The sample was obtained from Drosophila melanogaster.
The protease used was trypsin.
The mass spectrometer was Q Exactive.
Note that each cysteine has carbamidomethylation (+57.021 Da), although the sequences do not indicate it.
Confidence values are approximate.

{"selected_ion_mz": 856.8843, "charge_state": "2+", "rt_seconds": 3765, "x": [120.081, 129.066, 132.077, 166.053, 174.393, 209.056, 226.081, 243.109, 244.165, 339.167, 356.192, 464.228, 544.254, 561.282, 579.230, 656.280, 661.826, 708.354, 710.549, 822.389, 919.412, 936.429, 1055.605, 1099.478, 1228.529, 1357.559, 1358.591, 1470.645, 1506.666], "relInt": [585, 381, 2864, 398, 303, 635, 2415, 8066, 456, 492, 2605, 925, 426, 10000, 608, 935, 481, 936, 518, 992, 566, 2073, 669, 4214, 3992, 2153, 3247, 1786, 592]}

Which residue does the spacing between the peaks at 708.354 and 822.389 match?
The interval measures 114.035 and matches asparagine (N), residue mass 114.043.

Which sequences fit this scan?
NQLEEYNNFPGMTR
Match probability: 99%

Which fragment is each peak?
120.081: immonium F | 226.081: b2-NH3 | 243.109: b2 | 339.167: b3-NH3 | 356.192: b3 | 464.228: y4 | 544.254: y5-NH3 | 561.282: y5 | 708.354: y6 | 822.389: y7 | 919.412: y8-NH3 | 936.429: y8 | 1099.478: y9 | 1228.529: y10 | 1357.559: y11 | 1470.645: y12

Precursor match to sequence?
theoretical_mz=856.8885; error=-4.9 ppm.